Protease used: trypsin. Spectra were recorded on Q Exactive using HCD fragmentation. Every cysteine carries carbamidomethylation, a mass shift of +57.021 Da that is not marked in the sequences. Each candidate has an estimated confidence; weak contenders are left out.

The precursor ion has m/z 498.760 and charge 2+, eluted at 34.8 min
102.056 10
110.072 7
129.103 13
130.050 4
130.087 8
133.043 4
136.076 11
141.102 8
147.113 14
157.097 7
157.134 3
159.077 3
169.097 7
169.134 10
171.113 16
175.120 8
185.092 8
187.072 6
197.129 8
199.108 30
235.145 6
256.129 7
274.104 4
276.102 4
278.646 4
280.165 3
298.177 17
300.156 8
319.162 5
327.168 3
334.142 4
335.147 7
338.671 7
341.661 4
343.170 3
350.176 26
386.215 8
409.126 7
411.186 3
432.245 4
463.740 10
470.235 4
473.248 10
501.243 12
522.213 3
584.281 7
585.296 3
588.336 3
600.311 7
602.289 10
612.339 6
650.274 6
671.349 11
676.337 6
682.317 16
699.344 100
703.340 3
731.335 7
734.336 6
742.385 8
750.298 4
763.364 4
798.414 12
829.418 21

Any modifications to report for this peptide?
No.

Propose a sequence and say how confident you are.
TPVPESRPN - 0.99

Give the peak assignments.
102.056 = immonium E, 169.134 = int. PV-CO, 171.113 = a2, 197.129 = int. PV, 199.108 = b2, 280.165 = b3-H2O, 298.177 = b3, 341.661 = y6-NH3^2, 350.176 = y6^2, 386.215 = y3, 470.235 = int. PESR, 473.248 = y4, 584.281 = y5-H2O, 602.289 = y5, 682.317 = y6-NH3, 699.344 = y6, 798.414 = y7

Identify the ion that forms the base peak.
m/z 699.344 is identified as y6, representing the last 6 residues (PESRPN), charge 1+.